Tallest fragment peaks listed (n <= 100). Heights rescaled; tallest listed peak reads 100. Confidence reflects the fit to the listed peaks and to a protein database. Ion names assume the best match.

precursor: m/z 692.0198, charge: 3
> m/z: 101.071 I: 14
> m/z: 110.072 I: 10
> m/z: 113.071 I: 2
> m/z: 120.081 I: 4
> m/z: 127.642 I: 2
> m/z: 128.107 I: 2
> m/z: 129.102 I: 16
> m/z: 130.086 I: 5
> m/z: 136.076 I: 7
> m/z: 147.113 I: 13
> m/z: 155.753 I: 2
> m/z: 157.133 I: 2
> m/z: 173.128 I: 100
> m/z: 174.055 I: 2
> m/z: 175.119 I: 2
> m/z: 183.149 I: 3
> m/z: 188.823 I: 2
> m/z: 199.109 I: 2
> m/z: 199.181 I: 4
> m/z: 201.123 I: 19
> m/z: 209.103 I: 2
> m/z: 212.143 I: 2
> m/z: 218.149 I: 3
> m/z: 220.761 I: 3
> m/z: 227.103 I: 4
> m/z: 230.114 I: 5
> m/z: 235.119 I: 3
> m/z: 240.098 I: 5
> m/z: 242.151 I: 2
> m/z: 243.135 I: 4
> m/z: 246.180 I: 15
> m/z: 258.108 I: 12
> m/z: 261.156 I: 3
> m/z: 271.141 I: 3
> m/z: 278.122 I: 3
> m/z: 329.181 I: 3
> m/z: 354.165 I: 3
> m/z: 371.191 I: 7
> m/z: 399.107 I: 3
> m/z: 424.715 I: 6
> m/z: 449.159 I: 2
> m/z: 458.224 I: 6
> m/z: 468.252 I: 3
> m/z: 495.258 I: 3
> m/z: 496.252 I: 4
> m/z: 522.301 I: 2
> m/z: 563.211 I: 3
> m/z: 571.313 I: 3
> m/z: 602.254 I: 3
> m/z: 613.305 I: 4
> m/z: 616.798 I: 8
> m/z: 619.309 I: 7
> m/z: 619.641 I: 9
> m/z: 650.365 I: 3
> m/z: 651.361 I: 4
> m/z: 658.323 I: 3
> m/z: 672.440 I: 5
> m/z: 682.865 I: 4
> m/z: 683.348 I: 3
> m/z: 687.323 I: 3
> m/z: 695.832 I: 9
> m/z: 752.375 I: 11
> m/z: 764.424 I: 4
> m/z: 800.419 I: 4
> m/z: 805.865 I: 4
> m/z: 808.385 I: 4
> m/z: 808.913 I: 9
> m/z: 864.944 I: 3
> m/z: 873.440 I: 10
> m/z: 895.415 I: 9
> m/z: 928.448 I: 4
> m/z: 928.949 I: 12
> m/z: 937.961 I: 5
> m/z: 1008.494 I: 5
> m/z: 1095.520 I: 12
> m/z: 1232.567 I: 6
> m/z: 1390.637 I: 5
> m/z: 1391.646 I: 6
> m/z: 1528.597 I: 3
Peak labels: 101.071 immonium Q, 110.072 immonium H, 129.102 y1-H2O, 130.086 y1-NH3, 147.113 y1, 173.128 a2, 201.123 b2, 209.103 int AH, 230.114 int QE-CO, 240.098 int QE-H2O, 242.151 int LQ, 243.135 y5-H2O++, 246.180 y2, 258.108 int QE, 329.181 b3, 371.191 int LQE, 458.224 b4, 571.313 b5, 616.798 y11++, 687.323 y13-NH3++, 695.832 y13++, 752.375 y14++, 808.385 y7, 808.913 y15++, 873.440 y16++, 895.415 y8, 928.448 y17-H2O++, 928.949 y17-NH3++, 1008.494 y9, 1095.520 y10, 1232.567 y11, 1390.637 y13, 1391.646 y13 M+1
Shortlist:
1. SLQELLSAHSLSSW[Dioxidation]GAEVK (prob. 85%)
Molecular formula: C90H144N24O32 | Precursor mass error: -0.1 ppm | Bonds covered: 12 of 18 | Source protein: Poly [ADP-ribose] polymerase (Parp1, Q921K2) | Order taken from the database: S1-L2, S7-A8, S13-E17

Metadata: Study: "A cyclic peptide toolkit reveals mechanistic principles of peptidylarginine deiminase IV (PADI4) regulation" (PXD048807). Sample source (organism): Mus musculus. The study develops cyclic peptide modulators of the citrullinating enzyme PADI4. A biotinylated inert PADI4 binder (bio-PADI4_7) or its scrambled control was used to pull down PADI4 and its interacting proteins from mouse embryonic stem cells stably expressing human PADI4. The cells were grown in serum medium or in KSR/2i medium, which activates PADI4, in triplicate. Experimental condition: strain: E14 mouse embryonic stem cells; material: cell lysate; genotype: stable expression of human PADI4; extract: cyclic peptide pull-down. Digestion of the proteins employed trypsin. The instrument in this experiment was Q Exactive; ions were fragmented by HCD.